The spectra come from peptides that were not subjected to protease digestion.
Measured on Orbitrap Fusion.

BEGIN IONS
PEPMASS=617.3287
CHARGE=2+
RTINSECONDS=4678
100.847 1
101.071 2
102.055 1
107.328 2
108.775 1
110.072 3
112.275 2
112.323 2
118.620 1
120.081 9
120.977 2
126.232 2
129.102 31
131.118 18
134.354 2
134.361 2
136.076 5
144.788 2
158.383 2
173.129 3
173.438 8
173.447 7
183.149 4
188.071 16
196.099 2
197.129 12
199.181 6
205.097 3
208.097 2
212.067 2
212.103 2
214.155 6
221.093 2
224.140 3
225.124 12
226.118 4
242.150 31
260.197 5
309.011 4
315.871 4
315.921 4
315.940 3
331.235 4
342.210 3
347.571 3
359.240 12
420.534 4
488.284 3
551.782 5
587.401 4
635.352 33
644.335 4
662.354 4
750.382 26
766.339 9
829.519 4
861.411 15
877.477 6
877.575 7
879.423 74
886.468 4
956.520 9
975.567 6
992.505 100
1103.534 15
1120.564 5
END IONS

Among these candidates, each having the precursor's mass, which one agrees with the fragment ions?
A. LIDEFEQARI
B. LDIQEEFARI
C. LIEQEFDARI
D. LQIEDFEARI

Answer: D
For the b and y ions, the match counts are 3 for A, 4 for B, 4 for C and 9 for D.

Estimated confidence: near certain
Peak assignments: 101.071 -> Imm-Q, 102.055 -> Imm-E, 120.081 -> Imm-F, 214.155 -> a(2), 224.140 -> b(2)-H2O, 225.124 -> b(2)-NH3, 242.150 -> b(2), 342.210 -> y(3)-NH3, 359.240 -> y(3), 488.284 -> y(4), 551.782 -> b(9)(2+), 635.352 -> y(5), 750.382 -> y(6), 861.411 -> y(7)-H2O, 879.423 -> y(7), 992.505 -> y(8), 1103.534 -> y(9)-NH3, 1120.564 -> y(9)